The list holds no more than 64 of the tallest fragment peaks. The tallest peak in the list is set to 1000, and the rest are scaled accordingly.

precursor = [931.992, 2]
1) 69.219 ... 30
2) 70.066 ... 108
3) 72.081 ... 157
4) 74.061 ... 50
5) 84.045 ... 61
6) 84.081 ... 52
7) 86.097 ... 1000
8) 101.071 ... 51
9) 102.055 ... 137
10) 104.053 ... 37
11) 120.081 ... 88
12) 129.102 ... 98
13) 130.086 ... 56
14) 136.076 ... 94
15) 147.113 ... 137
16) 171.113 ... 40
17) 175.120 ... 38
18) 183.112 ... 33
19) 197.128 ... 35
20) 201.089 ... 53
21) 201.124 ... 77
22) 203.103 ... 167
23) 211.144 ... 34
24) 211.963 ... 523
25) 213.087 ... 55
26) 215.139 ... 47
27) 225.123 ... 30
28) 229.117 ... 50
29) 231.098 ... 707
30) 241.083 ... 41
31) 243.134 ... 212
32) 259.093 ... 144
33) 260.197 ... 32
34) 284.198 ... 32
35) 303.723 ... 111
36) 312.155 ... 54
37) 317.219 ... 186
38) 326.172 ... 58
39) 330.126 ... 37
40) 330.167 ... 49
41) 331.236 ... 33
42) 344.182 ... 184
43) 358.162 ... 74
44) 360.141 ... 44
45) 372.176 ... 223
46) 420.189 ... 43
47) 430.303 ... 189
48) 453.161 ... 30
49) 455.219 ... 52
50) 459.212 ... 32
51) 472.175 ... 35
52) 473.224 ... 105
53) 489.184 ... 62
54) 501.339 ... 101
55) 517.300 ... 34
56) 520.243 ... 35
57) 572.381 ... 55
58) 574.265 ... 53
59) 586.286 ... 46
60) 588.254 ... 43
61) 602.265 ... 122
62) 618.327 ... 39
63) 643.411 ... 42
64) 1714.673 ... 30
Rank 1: TEIEEVFSGDIAAAIGLK
Conf.: high, 99%
Share of listed intensity explained: 72% | Bonds covered: 11 of 17 | Protein: Elongation factor G (fusA, A0A3F3HA15) | Residues: 373-390 | Residues the ladder does not order: T1-E2, V6-I11
Labelled peaks: [(86.097, "immonium L/I"), (231.098, "b2"), (372.176, "internal-EIE"), (243.134, "internal-EI"), (430.303, "y4"), (317.219, "y3"), (344.182, "b3"), (203.103, "a2"), (72.081, "immonium V"), (259.093, "internal-EE"), (147.113, "y1"), (102.055, "immonium E"), (602.265, "b5"), (473.224, "b4"), (501.339, "y5"), (129.102, "y1-H2O"), (120.081, "immonium F"), (201.124, "internal-EV-CO"), (358.162, "internal-EEV"), (84.045, "immonium E-H2O"), (326.172, "b3-H2O"), (130.086, "y1-NH3"), (572.381, "y6"), (213.087, "b2-H2O"), (455.219, "b4-H2O"), (84.081, "immonium K-NH3"), (74.061, "a1"), (229.117, "internal-EV"), (215.139, "internal-EI-CO"), (643.411, "y7"), (241.083, "internal-EE-H2O"), (171.113, "internal-IG"), (260.197, "y2"), (284.198, "internal-IGL"), (225.123, "internal-EI-H2O")]

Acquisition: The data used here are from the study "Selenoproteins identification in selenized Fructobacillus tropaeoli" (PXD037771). The analysed material came from Fructobacillus tropaeoli. Conditions of this sample: strain: CRL 2034; material: cell-free extract; medium: MRSf; time: 24 h growth; extract: size-exclusion chromatography selenium peak fraction, trypsin digest. The proteins underwent trypsin digestion. Spectra were acquired by HCD fragmentation; the instrument was Q Exactive HF.